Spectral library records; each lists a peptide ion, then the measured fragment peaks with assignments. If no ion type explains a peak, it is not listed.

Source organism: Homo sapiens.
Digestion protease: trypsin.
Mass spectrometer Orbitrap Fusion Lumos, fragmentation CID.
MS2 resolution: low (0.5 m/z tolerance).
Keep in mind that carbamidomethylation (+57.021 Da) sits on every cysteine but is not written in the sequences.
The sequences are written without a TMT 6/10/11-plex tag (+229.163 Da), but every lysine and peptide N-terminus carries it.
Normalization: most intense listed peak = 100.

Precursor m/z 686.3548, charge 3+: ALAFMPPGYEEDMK
pk 647.93 100 "y(9)²⁺"
pk 763.41 89 "b(5)"
pk 376.30 18 "y(1)"
pk 764.40 13 "b(5)+i"
pk 622.37 11 "y(3)"
pk 507.36 11 "y(2)"
pk 841.56 10 "b(13)²⁺"
pk 632.46 10 "b(4)"
pk 751.40 9 "y(4)"
pk 638.92 9 "y(9)-H2O²⁺"
pk 589.42 8 "b(9)²⁺"
pk 880.40 8 "y(5)"
pk 775.98 6 "b(12)²⁺"
pk 1197.54 4 "y(8)"
pk 713.45 4 "y(10)²⁺"
pk 653.84 4 "b(10)²⁺"
pk 1014.59 3 "b(8)"
pk 1177.63 3 "b(9)"
pk 430.81 2 "b(6)²⁺"
pk 440.90 2 "y(5)²⁺"
pk 752.37 2 "y(4)+i"
pk 1294.55 2 "y(9)"
pk 860.55 2 "b(6)"
pk 623.33 2 "y(3)+i"
pk 1198.54 1 "y(8)+i"
pk 881.38 1 "y(5)+i"
Probability correct: 99%